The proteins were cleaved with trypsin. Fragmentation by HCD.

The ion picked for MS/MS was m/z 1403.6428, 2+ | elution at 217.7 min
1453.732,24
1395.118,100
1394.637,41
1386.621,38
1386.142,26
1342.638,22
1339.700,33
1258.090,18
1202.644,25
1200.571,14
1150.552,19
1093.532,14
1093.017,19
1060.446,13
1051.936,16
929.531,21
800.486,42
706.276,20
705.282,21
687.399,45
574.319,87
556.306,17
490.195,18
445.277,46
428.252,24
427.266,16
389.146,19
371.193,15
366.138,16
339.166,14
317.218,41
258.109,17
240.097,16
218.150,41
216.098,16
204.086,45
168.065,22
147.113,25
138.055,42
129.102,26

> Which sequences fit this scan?
EYNTNTC[Carbamidomethyl]DQNLNHC[Carbamidomethyl]LELIEQVAK
Estimated confidence: very strong

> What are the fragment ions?
147.113 is y1+ | 218.150 is y2+ | 317.218 is y3+ | 445.277 is y4+ | 574.319 is y5+ | 687.399 is y6+ | 800.486 is y7+ | 929.531 is y8+ | 1202.644 is y10+ | 1339.700 is y11+ | 1453.732 is y12+ | 1093.017 is y18++ | 1200.571 is y20++ | 1060.446 is b17++ | 129.102 is y1-H2O+ | 427.266 is y4-H2O+ | 428.252 is y4-NH3+ | 556.306 is y5-H2O+ | 389.146 is b3-H2O+ | 490.195 is b4-H2O+ | 705.282 is b6-H2O+ | 1051.936 is b17-NH3++ | 1394.637 is parent-H2O++ | 1395.118 is parent-NH3++ | 216.098 is int NT | 240.097 is int EQ-H2O | 258.109 is int EQ | 371.193 is int IEQ

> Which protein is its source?
Mitochondria-eating protein (SPATA18, Q8TC71), residues 27 to 49.

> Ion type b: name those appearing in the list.
b17.